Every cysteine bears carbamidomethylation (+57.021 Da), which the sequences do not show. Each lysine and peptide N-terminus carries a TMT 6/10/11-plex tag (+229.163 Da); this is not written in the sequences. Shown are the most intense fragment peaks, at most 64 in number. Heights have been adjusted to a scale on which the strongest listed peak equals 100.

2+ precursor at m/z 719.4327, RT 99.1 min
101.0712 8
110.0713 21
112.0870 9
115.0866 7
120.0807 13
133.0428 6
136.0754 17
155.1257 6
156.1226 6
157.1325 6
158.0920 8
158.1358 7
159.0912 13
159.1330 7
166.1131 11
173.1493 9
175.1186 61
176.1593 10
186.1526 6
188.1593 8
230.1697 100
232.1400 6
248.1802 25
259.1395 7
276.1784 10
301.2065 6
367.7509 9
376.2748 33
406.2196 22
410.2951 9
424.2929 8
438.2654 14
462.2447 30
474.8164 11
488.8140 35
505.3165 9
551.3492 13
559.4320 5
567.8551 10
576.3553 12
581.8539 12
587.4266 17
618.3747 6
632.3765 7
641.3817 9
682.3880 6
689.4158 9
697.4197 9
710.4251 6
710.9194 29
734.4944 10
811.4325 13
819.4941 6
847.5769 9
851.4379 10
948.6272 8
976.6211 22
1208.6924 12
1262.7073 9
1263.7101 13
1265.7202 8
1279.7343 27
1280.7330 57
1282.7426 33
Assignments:
- 175.1186: y1 +R
- 462.2447: y3 +WT
- 851.4379: y6 +FIE
- 587.4266: b1 +K
- 734.4944: b2 +F
- 847.5769: b3 +I
- 976.6211: b4 +E
- 488.8140: b4^2+
- 581.8539: b5^2+ +W
- 632.3765: b6^2+ +T
- 158.0920: y1-NH3
- 259.1395: y2-NH3
- 559.4320: a1
- 948.6272: a4
- 710.4251: parent-H2O^2+
- 710.9194: parent-NH3^2+
- 112.0870: imm(R-NH3)
- 120.0807: imm(F)
- 159.0912: imm(W)
- 230.1697: tag ion
Interpretation: KFIEWTR (99%)
Elemental formula: C63[13C]8H110N14[15N]2O15
Cleavages seen: 6 of 6
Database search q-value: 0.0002
Order taken from the database: none

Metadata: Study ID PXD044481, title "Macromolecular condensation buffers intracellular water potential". The sample originates from Mus musculus. Recorded for this sample: material: primary lung fibroblasts; tmt channels: control, hypoosmotic, hyperosmotic, low temperature, high temperature (duplicates) mixed in one run. Digestion of the proteins employed trypsin. Spectra from Q Exactive, fragmentation method HCD.